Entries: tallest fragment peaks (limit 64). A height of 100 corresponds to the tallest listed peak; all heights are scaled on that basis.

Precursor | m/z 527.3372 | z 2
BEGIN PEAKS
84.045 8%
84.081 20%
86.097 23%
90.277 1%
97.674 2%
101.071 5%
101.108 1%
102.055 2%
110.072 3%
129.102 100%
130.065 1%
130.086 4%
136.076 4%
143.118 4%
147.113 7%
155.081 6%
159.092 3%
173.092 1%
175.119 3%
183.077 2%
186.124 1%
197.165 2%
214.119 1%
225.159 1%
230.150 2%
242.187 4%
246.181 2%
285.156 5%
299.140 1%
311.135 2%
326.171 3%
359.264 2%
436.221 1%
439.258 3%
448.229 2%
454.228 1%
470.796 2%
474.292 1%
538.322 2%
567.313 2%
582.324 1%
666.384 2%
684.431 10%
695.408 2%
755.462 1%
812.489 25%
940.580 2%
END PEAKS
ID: IKGAPLDLVK 99%
Mods: none
Molecular formula: C49H88N12O13
Bond coverage: 8 of 9
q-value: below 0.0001
Organism: Leishmania tarentolae
Interpreted peaks: 84.081 = immonium K-NH3 | 86.097 = immonium L/I | 101.108 = immonium K | 129.102 = y1-H2O | 130.086 = y1-NH3 | 147.113 = y1 | 225.159 = b2-NH3 | 242.187 = b2 | 246.181 = y2 | 326.171 = int PLD | 359.264 = y3 | 439.258 = int PLDL | 470.796 = y9++ | 474.292 = y4 | 538.322 = int PLDLV | 684.431 = y6 | 695.408 = b7 | 755.462 = y7 | 812.489 = y8 | 940.580 = y9

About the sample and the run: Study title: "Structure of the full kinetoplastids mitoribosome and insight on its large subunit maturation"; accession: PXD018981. Organisms in this study: Leishmania tarentolae and Trypanosoma cruzi cruzi. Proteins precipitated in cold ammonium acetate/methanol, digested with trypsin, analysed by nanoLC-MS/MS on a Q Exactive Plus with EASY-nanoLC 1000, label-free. Enzyme: trypsin. MS2 fragmentation method: HCD.